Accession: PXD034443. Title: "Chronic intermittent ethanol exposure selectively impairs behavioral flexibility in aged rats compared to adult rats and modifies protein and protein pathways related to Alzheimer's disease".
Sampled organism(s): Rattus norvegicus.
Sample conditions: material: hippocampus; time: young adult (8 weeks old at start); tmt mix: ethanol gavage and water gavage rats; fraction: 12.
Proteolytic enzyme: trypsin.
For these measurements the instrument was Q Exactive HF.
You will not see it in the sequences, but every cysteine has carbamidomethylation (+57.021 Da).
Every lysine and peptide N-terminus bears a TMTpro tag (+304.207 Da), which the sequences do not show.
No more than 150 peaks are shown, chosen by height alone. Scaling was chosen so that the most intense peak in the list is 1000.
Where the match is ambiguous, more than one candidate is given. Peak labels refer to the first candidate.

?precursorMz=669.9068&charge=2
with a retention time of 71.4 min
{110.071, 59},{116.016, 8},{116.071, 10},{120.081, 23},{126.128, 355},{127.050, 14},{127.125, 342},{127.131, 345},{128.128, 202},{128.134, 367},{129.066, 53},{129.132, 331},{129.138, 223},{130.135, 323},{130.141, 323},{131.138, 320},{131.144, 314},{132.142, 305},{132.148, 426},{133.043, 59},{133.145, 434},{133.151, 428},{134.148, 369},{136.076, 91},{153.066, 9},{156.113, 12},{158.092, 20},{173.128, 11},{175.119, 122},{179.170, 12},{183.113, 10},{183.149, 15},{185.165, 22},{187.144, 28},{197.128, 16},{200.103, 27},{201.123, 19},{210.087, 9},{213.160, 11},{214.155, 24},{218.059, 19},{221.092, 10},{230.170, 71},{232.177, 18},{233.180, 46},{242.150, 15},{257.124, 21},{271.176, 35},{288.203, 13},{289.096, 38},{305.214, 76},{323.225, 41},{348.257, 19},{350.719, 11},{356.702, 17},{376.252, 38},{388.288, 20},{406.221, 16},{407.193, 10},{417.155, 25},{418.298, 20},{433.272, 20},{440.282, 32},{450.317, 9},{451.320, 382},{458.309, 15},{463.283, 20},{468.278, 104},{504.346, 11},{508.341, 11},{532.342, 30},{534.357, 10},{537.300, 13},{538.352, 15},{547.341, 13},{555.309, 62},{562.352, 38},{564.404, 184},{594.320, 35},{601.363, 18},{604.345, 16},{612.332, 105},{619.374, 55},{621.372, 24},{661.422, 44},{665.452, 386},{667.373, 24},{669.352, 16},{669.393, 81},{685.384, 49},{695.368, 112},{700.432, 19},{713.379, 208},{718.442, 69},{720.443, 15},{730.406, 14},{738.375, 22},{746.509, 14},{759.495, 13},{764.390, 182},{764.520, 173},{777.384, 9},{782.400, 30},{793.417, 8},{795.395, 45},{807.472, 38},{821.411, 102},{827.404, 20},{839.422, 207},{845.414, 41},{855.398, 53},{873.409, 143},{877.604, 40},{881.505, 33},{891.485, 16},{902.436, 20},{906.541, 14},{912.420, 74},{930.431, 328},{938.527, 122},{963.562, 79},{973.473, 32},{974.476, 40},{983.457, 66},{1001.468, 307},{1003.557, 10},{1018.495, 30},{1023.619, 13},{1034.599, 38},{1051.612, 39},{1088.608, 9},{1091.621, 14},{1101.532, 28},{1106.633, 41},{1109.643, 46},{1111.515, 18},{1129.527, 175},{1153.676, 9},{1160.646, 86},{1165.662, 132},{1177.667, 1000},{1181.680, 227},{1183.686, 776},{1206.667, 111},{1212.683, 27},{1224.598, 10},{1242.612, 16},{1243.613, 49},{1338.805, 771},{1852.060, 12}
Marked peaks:
| m/z | ion |
|---|---|
| 175.119 | y1 +R |
| 288.203 | y2 +I |
| 458.309 | y4 +GI |
| 621.372 | y5 +Y |
| 720.443 | y6 +V |
| 807.472 | y7 +S |
| 906.541 | y8 +V |
| 963.562 | y9 +G |
| 376.252 | b1 +A |
| 433.272 | b2 +G |
| 532.342 | b3 +V |
| 619.374 | b4 +S |
| 718.442 | b5 +V |
| 881.505 | b6 +Y |
| 938.527 | b7 +G |
| 1051.612 | b8 +I |
| 158.092 | y1-NH3 |
| 271.176 | y2-NH3 |
| 604.345 | y5-NH3 |
| 601.363 | b4-H2O |
| 700.432 | b5-H2O |
| 348.257 | a1 |
| 504.346 | a3 |
| 1023.619 | a8 |
| 1338.805 | precursor |
| 136.076 | imm. Y |
| 305.214 | intact tag |
| 126.128 | reporter |
| 127.125 | reporter |
| 127.131 | reporter |
| 128.128 | reporter |
| 128.134 | reporter |
| 129.132 | reporter |
| 129.138 | reporter |
| 130.135 | reporter |
| 130.141 | reporter |
| 131.138 | reporter |
| 131.144 | reporter |
| 132.142 | reporter |
| 132.148 | reporter |
| 133.145 | reporter |
| 133.151 | reporter |
| 134.148 | reporter |
ID: AGVSVYGIIR
Confidence: 0.90
Modified residues: only the fixed ones | Chemical formula: C55[13C]7H104N14[15N]2O16 | Precursor mass error: -0.1 ppm | Share of listed intensity explained: 49% | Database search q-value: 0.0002 | Source protein: Carboxymethylenebutenolidase homolog (Cmbl, Q7TP52) | Observed mass: 1337.799 Da | Order taken from the database: none
Apparently also in the isolation window: YSGTCGAQLVTLK (3+), giving y1 451.320, b2 555.309, y2 564.404, b3 612.332, y3 665.452, b4 713.379, y4 764.520, b5 873.409, y5 877.604, b6 930.431, b7 1001.468, b8 1129.527, b9 1242.612